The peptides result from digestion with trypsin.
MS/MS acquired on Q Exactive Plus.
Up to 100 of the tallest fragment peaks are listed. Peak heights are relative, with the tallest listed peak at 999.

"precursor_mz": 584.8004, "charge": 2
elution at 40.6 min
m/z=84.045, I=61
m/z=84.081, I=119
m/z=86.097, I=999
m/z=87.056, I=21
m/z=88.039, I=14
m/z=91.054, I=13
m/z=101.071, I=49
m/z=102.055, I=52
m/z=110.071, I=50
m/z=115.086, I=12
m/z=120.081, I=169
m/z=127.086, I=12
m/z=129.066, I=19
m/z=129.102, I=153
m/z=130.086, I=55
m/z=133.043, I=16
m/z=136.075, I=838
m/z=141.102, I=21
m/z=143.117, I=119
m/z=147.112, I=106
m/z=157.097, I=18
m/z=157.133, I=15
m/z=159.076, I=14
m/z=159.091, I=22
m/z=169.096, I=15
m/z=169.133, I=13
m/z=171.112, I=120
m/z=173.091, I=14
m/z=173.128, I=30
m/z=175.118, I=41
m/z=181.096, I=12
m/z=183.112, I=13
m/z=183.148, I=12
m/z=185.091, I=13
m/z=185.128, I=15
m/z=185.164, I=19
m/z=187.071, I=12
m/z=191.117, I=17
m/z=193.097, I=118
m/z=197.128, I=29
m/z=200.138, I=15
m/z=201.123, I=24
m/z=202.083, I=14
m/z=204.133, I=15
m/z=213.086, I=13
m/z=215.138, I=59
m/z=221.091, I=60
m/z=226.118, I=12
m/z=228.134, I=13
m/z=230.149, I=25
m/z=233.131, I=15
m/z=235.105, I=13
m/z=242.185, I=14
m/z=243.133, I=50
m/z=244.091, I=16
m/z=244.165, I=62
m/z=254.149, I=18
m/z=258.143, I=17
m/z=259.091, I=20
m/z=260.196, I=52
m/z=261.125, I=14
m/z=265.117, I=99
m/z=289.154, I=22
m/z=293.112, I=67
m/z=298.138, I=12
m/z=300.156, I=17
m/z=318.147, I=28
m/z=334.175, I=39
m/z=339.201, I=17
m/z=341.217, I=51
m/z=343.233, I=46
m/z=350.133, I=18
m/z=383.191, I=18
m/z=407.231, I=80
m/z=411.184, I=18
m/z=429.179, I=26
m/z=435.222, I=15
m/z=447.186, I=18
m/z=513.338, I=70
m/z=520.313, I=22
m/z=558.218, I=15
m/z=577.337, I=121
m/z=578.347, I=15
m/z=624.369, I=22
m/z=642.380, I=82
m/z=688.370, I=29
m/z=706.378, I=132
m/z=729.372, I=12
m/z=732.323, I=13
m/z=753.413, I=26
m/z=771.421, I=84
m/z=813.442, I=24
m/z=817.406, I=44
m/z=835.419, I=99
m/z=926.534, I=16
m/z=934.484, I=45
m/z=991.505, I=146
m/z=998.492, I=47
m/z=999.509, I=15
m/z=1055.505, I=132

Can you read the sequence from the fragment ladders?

For precursor m/z 584.8004 and charge 2+: neutral mass 1167.586 Da.

In the y series, reading runs from the C-terminus and begins at water plus a proton (19.018):
y1 147.112: +128.094 = K
y2 260.196: +113.084 = L/I
y3 407.231: +147.035 = M(+15.99)
y4 520.313: +113.082 = L/I
y5 577.337: +57.024 = G
y6 706.378: +129.041 = E
y7 835.419: +129.041 = E
y9 1055.505: +220.086 = possibly G + Y
Between the last y ion and the whole peptide (MH+): 113.09 = L/I

b ladder from the N-terminus, baseline proton = 1.007:
b2 171.112: +170.105 = possibly A + V, or G + L/I
b3 334.175: +163.063 = Y

b 171.112 plus y 1055.505 differs from the neutral mass plus two protons by 57.02 = G

Peptide match IGYEEGLM[Oxidation]IK; calc. mass 1167.585 Da. Note that the steps do not separate L from I.

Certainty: secure
Matched peaks:
immonium E-18	84.045
immonium K-17	84.081
immonium L/I	86.097
immonium E	102.055
y1-18	129.102
y1-17	130.086
immonium Y	136.075
a2	143.117
y1	147.112
EG-28 internal	159.076
b2	171.112
EG internal	187.071
GY-28 internal	193.097
GY internal	221.091
LM[Oxidation]-28 internal	233.131
y2-18	242.185
EE internal	259.091
y2	260.196
LM[Oxidation] internal	261.125
YE-28 internal	265.117
YE internal	293.112
EGL internal	300.156
GLM[Oxidation] internal	318.147
b3	334.175
y3-64	343.233
GYE internal	350.133
y3	407.231
EGLM[Oxidation] internal	447.186
y5-64	513.338
y4	520.313
y5	577.337
y6-64	642.380
y6-18	688.370
y6	706.378
y7-64	771.421
y7-18	817.406
y7	835.419
y8-64	934.484
y9-64	991.505
y9	1055.505